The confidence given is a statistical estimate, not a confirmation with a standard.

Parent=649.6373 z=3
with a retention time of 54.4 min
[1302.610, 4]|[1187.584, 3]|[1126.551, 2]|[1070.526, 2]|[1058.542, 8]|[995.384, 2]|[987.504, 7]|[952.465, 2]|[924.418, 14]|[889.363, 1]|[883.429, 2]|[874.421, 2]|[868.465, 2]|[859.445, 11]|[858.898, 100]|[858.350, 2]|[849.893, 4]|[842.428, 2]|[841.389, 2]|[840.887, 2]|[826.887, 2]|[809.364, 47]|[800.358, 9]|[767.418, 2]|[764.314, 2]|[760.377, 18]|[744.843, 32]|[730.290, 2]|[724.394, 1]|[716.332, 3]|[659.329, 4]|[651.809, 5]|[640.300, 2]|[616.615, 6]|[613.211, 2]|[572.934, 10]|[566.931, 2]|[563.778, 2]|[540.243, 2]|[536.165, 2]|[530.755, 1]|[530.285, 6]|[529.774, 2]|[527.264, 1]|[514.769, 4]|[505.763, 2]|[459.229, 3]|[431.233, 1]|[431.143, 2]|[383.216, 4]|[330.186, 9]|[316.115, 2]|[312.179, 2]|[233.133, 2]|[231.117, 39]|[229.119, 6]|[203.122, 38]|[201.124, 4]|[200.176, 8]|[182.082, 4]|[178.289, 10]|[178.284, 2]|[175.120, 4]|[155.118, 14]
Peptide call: VMVEGEDEAQVTEFAHR, probability 0.99
Modifications: none | Elemental formula: C82H127N23O30S | Monoisotopic mass: 1945.8840 Da | Mass error: +3.1 ppm | Bonds covered: 16 of 16 | Source protein: Phosphoglucosamine mutase (glmM, Q8X9L2) | Residues: 421-437 | Species: Escherichia coli
Peak identities: y1+ at 175.120, internal-VT at 201.124, a2+ at 203.122, internal-VE at 229.119, b2+ at 231.117, y2+ at 312.179, internal-EGE at 316.115, b3+ at 330.186, y3+ at 383.216, internal-EGED at 431.143, a4+ at 431.233, b4+ at 459.229, y9++ at 529.774, y4+ at 530.285, y15+++ at 572.934, y16+++ at 616.615, y11++ at 651.809, y5+ at 659.329, y12++ at 716.332, y13++ at 744.843, y6+ at 760.377, y14-H2O++ at 800.358, y14++ at 809.364, y15-H2O++ at 849.893, y15++ at 858.898, y7+ at 859.445, b8+ at 889.363, y16++ at 924.418, y8+ at 987.504, y9+ at 1058.542, y10+ at 1187.584, y11+ at 1302.610

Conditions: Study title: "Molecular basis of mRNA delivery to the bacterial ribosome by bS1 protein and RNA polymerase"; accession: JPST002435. The sample comes from Escherichia coli. The sample: fraction: peptide SEC fraction 11. Digestion of the proteins employed trypsin. Precursors were fragmented using HCD; instrument: Orbitrap Fusion Lumos.